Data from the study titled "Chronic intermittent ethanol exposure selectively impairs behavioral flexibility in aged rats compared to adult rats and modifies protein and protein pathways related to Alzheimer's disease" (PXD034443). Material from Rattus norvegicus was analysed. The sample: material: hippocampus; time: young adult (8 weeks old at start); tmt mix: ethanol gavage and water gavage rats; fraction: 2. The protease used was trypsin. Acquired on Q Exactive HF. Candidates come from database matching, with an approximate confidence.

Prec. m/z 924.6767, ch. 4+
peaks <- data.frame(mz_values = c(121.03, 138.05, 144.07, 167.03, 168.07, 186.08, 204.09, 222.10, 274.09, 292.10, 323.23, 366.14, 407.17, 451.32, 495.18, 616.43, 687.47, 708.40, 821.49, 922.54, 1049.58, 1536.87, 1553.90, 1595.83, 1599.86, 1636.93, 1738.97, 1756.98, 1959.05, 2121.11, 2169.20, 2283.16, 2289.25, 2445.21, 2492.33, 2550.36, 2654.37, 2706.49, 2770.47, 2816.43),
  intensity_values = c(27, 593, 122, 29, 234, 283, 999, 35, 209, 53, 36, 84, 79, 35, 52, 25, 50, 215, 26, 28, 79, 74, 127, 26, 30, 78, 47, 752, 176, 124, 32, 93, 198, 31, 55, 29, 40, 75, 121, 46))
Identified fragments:
- 451.32: y1
- 708.40: y3
- 821.49: y4
- 922.54: y5
- 138.05: ox HexNAc fragment
- 144.07: ox HexNAc fragment
- 168.07: ox HexNAc-2H2O
- 186.08: ox HexNAc-H2O
- 204.09: ox HexNAc
- 274.09: ox NeuAc-H2O
- 292.10: ox NeuAc
- 366.14: ox HexHexNAc
- 1553.90: Y0
- 1756.98: Y1
Possible peptides:
1) (tmtpro)-GGNVTLPC(cam)K(tmtpro) plus an N-glycan near 2142 Da; its composition is open	90%
Observed mass: 3694.678 Da